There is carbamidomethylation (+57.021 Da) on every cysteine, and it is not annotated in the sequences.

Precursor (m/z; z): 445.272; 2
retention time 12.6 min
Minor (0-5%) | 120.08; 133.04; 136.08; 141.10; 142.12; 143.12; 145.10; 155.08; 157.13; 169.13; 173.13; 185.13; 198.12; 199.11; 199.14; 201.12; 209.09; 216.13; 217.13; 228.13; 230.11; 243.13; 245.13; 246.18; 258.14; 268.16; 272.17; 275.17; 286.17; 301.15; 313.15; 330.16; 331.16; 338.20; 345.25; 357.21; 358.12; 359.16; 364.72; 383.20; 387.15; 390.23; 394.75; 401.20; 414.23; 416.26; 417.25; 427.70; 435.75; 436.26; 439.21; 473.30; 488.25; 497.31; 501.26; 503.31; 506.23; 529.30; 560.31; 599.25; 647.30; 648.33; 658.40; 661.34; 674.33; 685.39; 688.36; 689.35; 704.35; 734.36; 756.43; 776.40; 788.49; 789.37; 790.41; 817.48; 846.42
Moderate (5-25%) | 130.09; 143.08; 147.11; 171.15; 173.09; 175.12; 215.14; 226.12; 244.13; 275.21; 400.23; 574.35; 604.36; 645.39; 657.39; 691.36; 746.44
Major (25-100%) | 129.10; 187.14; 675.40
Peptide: TIATLDKK
Chance of being right: 99%
Lower-ranked matches: nothing close
Modifications: none
Explained intensity: 62%
Species: Caenorhabditis elegans
Precursor neutral mass: 888.529 Da
Peaks accounted for: 147.11 is y1 | 275.21 is y2 | 390.23 is y3 | 503.31 is y4 | 604.36 is y5 | 675.40 is y6 | 338.20 is y6^2 | 788.49 is y7 | 394.75 is y7^2 | 215.14 is b2 | 286.17 is b3 | 129.10 is y1-H2O | 130.09 is y1-NH3 | 657.39 is y6-H2O | 268.16 is b3-H2O | 187.14 is a2 | 436.26 is p-H2O^2 | 145.10 is int. AT-CO | 155.08 is int. AT-H2O | 157.13 is int. IA-CO | 173.09 is int. AT | 185.13 is int. IA | 216.13 is int. DK-CO | 244.13 is int. DK | 330.16 is int. TLD | 357.21 is int. LDK | 401.20 is int. ATLD

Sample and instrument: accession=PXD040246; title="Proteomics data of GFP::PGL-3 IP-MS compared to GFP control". This one is from Caenorhabditis elegans. Conditions of this sample: material: embryos; treatment: heat stress (26 °C); extract: GFP-Trap immunoprecipitation. Peptides were produced with trypsin as the protease. Instrument: Orbitrap Exploris 480; fragmentation: HCD.